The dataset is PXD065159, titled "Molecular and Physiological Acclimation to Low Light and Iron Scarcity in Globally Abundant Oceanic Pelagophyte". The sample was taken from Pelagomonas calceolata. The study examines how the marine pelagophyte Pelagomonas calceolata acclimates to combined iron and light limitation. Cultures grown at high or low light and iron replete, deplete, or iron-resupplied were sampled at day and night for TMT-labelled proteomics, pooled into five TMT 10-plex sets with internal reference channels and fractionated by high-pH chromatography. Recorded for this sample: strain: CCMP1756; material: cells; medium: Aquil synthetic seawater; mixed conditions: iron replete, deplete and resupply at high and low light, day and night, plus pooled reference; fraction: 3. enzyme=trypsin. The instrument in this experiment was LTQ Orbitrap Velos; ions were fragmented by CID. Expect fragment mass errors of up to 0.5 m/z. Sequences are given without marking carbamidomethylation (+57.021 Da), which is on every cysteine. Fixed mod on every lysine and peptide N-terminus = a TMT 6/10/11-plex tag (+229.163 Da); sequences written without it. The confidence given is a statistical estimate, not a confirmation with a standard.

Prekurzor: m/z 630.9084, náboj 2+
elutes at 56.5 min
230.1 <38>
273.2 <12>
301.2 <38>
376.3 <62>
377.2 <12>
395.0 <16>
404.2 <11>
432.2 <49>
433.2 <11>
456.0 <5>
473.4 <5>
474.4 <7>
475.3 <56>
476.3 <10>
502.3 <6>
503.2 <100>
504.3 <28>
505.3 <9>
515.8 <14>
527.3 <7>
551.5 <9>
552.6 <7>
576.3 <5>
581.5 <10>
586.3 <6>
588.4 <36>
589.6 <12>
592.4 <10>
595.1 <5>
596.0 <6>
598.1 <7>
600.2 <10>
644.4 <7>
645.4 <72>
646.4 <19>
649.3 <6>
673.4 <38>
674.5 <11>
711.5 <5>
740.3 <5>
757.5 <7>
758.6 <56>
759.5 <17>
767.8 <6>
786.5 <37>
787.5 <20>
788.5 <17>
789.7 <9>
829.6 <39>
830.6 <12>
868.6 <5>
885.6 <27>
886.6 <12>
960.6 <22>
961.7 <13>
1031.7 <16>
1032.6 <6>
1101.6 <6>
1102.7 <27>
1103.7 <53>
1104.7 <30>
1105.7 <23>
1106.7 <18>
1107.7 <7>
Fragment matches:
y1: 376.3
y3: 588.4
y4: 645.4
y5: 758.6
y6: 829.6
y7: 960.6
b1: 301.2
b2: 432.2
b3: 503.2
b5: 673.4
b6: 786.5
b7: 885.6
a1: 273.2
a2: 404.2
y2 or a3: 475.3
y1 isotope: 377.2
b2 isotope: 433.2
b3 isotope: 504.3
y4 isotope: 646.4
b5 isotope: 674.5
y5 isotope: 759.5
b6 isotope: 787.5
y6 isotope: 830.6
b7 isotope: 886.6
y7 isotope: 961.7
Putative IDs:
#1 AMALGLVK (confidence 99%)
Elemental formula: C52[13C]8H107N11[15N]2O13S; Explained intensity: 64%; Backbone bonds with an ion: 7 of 7; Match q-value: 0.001; Protein: PCI domain-containing protein (PCAL00307_LOCUS21293, A0A7S4EDS4); Residues: 327-334; Neutral mass: 1259.802 Da; Residues the ladder does not order: none